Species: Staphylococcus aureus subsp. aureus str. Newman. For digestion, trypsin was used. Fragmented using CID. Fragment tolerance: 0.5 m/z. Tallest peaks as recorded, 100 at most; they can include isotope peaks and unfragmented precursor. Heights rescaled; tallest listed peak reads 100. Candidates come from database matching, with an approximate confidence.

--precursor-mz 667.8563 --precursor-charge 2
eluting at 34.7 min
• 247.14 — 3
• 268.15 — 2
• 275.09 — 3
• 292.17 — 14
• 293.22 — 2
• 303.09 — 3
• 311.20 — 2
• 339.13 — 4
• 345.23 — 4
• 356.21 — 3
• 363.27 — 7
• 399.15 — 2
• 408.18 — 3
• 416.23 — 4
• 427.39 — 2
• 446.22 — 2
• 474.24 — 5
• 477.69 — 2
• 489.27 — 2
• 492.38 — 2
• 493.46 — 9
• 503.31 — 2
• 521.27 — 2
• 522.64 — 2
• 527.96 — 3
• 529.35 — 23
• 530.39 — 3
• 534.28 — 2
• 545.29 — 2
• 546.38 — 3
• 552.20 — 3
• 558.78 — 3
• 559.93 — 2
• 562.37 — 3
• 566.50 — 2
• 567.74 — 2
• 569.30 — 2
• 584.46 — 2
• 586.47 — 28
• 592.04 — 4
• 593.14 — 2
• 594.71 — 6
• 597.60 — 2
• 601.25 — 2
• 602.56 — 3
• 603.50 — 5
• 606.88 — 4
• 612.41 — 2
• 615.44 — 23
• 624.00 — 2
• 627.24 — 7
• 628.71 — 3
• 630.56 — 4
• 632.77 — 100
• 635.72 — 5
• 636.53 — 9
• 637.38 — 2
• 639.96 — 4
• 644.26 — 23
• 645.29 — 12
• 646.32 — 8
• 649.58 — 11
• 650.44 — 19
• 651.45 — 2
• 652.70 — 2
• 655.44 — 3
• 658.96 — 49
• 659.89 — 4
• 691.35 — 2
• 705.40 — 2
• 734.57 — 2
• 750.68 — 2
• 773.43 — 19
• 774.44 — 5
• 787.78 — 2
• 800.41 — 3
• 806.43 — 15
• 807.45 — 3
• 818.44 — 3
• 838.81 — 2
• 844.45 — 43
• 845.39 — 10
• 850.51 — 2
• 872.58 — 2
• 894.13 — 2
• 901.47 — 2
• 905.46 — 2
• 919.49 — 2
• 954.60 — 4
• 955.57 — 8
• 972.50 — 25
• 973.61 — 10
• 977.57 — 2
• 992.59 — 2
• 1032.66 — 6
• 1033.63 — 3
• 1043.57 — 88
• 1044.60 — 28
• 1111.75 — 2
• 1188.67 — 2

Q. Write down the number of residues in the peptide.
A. Length: 11 residues.

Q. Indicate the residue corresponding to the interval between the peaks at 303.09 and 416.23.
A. Delta = 113.14; match: leucine or isoleucine (L/I) (residue mass 113.08).

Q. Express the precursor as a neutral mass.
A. 1333.698 Da, obtained as 2 × (m/z − 1.00728).

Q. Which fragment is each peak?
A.
- b2-NH3+, 275.09
- b2+, 292.17
- y2+, 303.09
- b3-H2O+, 345.23
- b3+, 363.27
- y3+, 416.23
- b4-NH3+, 474.24
- y4+, 529.35
- y4+ M+1, 530.39
- b5-NH3+, 545.29
- b5+, 562.37
- y10++, 586.47
- y5+, 644.26
- y5+ M+1, 645.29
- prec-H2O++, 658.96
- b6+, 691.35
- y6+, 773.43
- y6+ M+1, 774.44
- b7+, 806.43
- b7+ M+1, 807.45
- y7+, 844.45
- y7+ M+1, 845.39
- b8-H2O+, 901.47
- b8+, 919.49
- y8-H2O+, 954.60
- y8-NH3+, 955.57
- y8+, 972.50
- y8+ M+1, 973.61
- b9+, 1032.66
- b9+ M+1, 1033.63
- y9+, 1043.57
- y9+ M+1, 1044.60

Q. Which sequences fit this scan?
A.
* YKAQAEDLIQR 99%

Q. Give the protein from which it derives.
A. Phosphoenolpyruvate carboxykinase (ATP) (pckA, A6QHX1), residues 497 to 507.

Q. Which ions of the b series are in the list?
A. b2, b3, b5, b6, b7, b8 and b9.